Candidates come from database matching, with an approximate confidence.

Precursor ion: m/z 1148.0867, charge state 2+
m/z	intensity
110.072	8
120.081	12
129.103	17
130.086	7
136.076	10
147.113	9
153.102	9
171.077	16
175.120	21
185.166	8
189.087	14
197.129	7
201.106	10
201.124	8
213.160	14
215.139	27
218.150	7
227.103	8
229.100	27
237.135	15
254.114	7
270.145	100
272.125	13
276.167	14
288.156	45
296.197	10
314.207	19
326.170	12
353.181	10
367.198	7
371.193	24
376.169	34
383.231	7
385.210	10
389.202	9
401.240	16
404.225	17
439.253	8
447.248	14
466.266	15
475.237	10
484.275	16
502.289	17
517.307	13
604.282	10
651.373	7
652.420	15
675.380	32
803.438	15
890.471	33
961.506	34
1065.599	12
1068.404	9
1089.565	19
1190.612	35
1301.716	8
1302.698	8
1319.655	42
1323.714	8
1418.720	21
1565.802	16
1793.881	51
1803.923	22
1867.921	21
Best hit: STVLTPMFVETQASQGTLQTR
Confidence in the match: 0.99
Modifications: none | Chemical formula: C98H163N27O34S | Theoretical neutral mass: 2294.1576 Da | Precursor error: +0.5 ppm | Matched intensity: 71% | Cleavages seen: 17 of 20 | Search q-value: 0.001 | Protein's organism: Homo sapiens | Measured neutral mass: 2294.159 Da | Stretches of unproven order: S1-T2, P6-M7, G16-T17
Peaks accounted for: b3-H2O (270.145), y16 (1793.881), b3 (288.156), y12 (1319.655), y11 (1190.612), internal PMF (376.169), y9 (961.506), y8 (890.471), y6 (675.380), internal LT (215.139), internal PM (229.100), y1 (175.120), y13 (1418.720), y10 (1089.565), internal TVL (314.207), y3 (404.225), b5 (502.289), b2-H2O (171.077), b4 (401.240), y14 (1565.802), b5-H2O (484.275), y7 (803.438), y2 (276.167), b2 (189.087), internal VL (213.160), y4 (517.307), immonium F (120.081), internal PM-CO (201.106), internal TVL-H2O (296.197), internal PMFV (475.237), internal PMFVE (604.282), internal VL-CO (185.166), internal TV (201.124), b4-H2O (383.231), internal LT-H2O (197.129)

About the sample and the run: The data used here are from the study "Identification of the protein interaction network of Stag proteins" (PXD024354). The sample is from Homo sapiens. The sample: strain: HCT116 RAD21-mAID-mClover OsTIR1; material: chromatin-bound protein immunoprecipitate. Digest: trypsin. Spectrometer: Q Exactive. The peak lists were processed by MaxQuant, which moves fragments of known charge to their 1+ m/z.